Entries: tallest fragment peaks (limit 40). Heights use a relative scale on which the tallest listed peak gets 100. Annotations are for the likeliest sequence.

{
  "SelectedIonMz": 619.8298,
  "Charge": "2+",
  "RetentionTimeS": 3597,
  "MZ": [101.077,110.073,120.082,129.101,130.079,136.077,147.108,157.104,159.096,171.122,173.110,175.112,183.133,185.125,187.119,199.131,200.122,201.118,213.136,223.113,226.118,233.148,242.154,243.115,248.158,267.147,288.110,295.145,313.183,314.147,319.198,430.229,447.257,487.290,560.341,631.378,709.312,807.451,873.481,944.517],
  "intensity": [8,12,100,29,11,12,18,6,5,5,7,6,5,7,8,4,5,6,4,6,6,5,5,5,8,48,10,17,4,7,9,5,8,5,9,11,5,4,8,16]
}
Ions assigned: 120.082 = Imm-F, 267.147 = a2, 295.145 = b2, 944.517 = y9, 631.378 = y6, 319.198 = y3, 560.341 = y5, 447.257 = y4, 248.158 = y2, 873.481 = y8, 314.147 = internal ANQ, 430.229 = y4-NH3
Best candidate: FFANQALQATK, confident, 99%
Formula: C57H87N15O16
Calculated mass: 1237.6455 Da
Matched intensity: 54%
Order not shown by the fragments: N4-Q5, T10-K11

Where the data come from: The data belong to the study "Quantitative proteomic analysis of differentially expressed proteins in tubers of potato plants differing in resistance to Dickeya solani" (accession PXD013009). The material is from Solanum tuberosum. The study compares tuber proteomes of potato cultivars and diploid Solanum hybrid clones that are highly resistant or susceptible to the soft-rot bacterium Dickeya solani. Tubers were wounded and inoculated with bacteria, mock-inoculated with water, or left intact, and sampled 8 hours later for label-free proteomics. Recorded for this sample: material: tuber tissue. Protein digestion was performed with trypsin. MS/MS acquired on Q Exactive.